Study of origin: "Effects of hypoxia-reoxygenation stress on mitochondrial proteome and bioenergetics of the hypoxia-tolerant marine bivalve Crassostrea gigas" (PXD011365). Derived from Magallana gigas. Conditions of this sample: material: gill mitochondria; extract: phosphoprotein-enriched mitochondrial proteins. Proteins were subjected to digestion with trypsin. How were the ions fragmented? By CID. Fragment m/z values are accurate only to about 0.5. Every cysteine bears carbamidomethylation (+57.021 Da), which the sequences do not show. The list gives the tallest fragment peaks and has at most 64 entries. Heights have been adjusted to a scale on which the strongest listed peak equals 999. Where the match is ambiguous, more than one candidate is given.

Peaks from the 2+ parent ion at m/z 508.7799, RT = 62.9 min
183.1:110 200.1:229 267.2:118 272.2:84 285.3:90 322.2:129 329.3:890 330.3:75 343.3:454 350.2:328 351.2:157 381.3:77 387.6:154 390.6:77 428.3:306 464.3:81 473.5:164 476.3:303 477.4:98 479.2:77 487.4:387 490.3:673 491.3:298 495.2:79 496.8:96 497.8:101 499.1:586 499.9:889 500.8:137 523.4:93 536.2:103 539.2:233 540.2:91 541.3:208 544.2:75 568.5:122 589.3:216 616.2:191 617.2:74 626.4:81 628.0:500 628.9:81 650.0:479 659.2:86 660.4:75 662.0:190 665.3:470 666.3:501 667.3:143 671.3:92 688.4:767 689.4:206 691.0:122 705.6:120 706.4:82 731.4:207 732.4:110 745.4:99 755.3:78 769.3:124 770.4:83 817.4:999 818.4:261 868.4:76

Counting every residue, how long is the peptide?
The peptide is 9 residues long.

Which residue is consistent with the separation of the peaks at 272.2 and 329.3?
Taking the difference yields 57.1, in agreement with glycine (G), residue mass 57.0.

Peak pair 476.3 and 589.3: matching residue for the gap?
For a gap of 113.0, the match is leucine or isoleucine (L/I), with residue mass 113.1.

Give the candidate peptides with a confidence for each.
AQEFLVGPR
Conf.: 0.99

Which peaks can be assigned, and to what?
  183.1 b2-NH3
  200.1 b2
  272.2 y2
  329.3 y3
  428.3 y4
  473.5 y8(2+)
  476.3 b4
  477.4 b4+i
  499.9 precursor-H2O(2+)
  541.3 y5
  589.3 b5
  671.3 b6-NH3
  688.4 y6
  689.4 y6+i
  745.4 b7
  817.4 y7
  818.4 y7+i

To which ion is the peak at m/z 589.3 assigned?
Ion b5 is the peak at m/z 589.3: the first 5 residues (AQEFL), charge 1+.

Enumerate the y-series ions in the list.
y2, y3, y4, y5, y6, y7 and y8.